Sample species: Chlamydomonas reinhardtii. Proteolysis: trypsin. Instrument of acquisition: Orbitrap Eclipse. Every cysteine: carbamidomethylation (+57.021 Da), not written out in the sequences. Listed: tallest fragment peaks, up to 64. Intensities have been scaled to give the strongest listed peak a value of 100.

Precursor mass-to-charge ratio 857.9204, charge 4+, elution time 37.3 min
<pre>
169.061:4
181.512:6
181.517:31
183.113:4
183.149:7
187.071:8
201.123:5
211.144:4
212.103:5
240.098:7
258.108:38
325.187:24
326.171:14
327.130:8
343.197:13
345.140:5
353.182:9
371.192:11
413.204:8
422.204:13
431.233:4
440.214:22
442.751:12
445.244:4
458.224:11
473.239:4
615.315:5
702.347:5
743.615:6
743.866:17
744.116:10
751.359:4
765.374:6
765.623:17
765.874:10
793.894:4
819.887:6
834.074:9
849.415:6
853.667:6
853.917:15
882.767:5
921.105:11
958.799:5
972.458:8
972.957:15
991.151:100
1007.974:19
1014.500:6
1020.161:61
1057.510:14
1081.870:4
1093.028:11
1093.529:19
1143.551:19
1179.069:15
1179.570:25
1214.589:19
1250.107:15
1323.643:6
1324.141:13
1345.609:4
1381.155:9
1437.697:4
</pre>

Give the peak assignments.
169.061 is b2-H2O | 183.113 is internal IS-H2O | 183.149 is internal PL-CO | 187.071 is b2 | 201.123 is internal IS | 211.144 is internal PL | 240.098 is b3-H2O | 258.108 is b3 | 326.171 is internal PLD | 343.197 is a4 | 345.140 is internal GAES | 353.182 is b4-H2O | 371.192 is b4 | 413.204 is internal SPLD | 440.214 is b5-H2O | 458.224 is b5 | 473.239 is internal PLDF | 615.315 is internal PLDFAA | 751.359 is y17++ | 765.374 is b8-H2O | 819.887 is y18++ | 853.667 is prec-NH3++++ | 853.917 is prec-NH3++++ iso1 | 882.767 is y29+++ | 921.105 is y30+++ | 958.799 is y31+++ | 972.458 is y21++ | 972.957 is y21++ iso1 | 991.151 is y32+++ | 1007.974 is y22++ | 1020.161 is y33+++ | 1057.510 is y23++ | 1093.028 is y24++ | 1093.529 is y24++ iso1 | 1143.551 is prec+++ | 1179.069 is y26++ | 1179.570 is y26++ iso1 | 1214.589 is y27++ | 1250.107 is y28++ | 1323.643 is y29++ | 1324.141 is y29++ iso1 | 1345.609 is y16 | 1381.155 is y30++ | 1437.697 is y31++

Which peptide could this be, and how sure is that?
1. EGAISPLDFAAATAVATGFHRPQSSGGAGAGGAESGR | 99%

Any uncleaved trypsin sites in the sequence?
None were missed.

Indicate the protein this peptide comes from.
Flagellar associated protein (CHLRE_03g144887v5, A0A2K3DV63), residues 60 to 96.